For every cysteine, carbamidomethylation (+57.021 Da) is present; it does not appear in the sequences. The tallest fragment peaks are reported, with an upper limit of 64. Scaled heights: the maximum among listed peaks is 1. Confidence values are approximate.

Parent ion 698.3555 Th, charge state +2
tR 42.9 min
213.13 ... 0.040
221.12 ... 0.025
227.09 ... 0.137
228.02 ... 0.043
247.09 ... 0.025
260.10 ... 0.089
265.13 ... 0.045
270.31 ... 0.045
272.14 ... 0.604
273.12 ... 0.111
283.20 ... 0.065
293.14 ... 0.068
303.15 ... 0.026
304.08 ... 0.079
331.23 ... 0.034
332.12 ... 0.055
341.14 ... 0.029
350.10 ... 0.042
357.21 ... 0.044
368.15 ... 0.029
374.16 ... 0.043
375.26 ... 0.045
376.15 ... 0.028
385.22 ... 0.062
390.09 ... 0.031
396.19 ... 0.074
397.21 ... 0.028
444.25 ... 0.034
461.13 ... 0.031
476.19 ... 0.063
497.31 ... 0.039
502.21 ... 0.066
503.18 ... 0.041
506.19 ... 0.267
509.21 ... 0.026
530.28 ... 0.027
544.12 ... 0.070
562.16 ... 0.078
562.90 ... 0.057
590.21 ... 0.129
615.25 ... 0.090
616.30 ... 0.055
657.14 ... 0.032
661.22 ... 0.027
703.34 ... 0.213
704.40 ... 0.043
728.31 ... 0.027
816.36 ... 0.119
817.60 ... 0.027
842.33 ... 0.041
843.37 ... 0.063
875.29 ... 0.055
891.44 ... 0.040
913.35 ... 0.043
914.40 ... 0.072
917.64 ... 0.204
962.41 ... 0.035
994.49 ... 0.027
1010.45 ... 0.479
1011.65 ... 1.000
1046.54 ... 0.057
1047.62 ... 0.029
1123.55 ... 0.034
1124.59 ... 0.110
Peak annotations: y2 +LK at 260.10, y3 +D at 375.26, y4 +T at 476.19, y5 +N at 590.21, y6 +L at 703.34, y7 +L at 816.36, y8 +T at 917.64, y9 +E at 1046.54, b3 +EGY at 350.10, y3-H2O at 357.21, b3-H2O at 332.12, b4-H2O at 461.13, b5-H2O at 562.16, y6 iso1 at 704.40, y9 iso1 at 1047.62
Candidates, best first:
#1 EGYETLLNTDLK: secure
Error: +2.5 ppm
Cleavages seen: 8 of 11
Protein match: Xylose isomerase (xylA, P0CI80)
Protein positions: 198-209
Protein's organism: Bacillus subtilis
Measured neutral mass: 1394.696 Da

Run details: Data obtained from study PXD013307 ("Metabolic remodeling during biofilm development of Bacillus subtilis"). The specimen is from Bacillus subtilis subsp. subtilis NCIB 3610 = ATCC 6051 = DSM 10. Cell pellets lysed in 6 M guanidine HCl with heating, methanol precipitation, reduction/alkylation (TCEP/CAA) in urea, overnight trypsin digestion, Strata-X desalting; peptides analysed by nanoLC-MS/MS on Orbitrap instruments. Sample conditions: strain: NCIB 3610; material: pellicle biofilm cells; time: 32 h. The digestion used trypsin. For these spectra the fragmentation method was HCD. Expect fragment mass errors of up to 0.5 m/z.